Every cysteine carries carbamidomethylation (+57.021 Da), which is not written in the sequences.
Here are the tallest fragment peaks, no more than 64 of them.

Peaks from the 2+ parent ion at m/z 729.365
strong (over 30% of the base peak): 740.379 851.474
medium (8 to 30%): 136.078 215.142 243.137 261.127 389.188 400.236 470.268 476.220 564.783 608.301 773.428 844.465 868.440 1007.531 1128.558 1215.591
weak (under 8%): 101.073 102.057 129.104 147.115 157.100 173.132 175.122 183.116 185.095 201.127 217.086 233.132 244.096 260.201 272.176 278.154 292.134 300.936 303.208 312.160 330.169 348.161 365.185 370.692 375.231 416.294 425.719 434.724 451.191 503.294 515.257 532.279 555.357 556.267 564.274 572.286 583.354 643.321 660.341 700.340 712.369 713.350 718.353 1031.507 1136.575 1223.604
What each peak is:
101.073,Q immonium
102.057,E immonium
136.078,Y immonium
157.100,internal-SP-CO
175.122,y1
185.095,internal-SP
215.142,a2
217.086,internal-ES
233.132,internal-PY-CO
243.137,b2
244.096,internal-DQ
261.127,internal-PY
272.176,y2
292.134,internal-YQ
312.160,b3-H2O
330.169,b3
348.161,internal-SPY
370.692,y7 2+
389.188,internal-PYQ
400.236,y3
425.719,y8-H2O 2+
434.724,y8 2+
476.220,internal-SPYQ
556.267,y10-NH3 2+
564.783,y10 2+
572.286,y5
608.301,y11 2+
643.321,y6
700.340,b6-H2O
718.353,b6
740.379,y7
868.440,y8
1031.507,y9
1128.558,y10
1215.591,y11
Best hit: LESPYQPAGDQPR 99%
Calculated monoisotopic mass: 1456.6947 Da
Explained intensity: 72%
From protein: UvrABC system protein B (uvrB, A0A1D2LJC5)
Species: Brochothrix thermosphacta
Observed mass: 1456.715 Da
Residues the ladder does not order: L1-E2, G9-D10

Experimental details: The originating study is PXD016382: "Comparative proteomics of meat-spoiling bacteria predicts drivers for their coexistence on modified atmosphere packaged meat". Sample conditions: material: bacterial cells; medium: meat simulation medium; time: exponential growth phase. The proteins were cleaved with trypsin. Acquisition details: instrument Q Exactive HF-X, fragmentation HCD.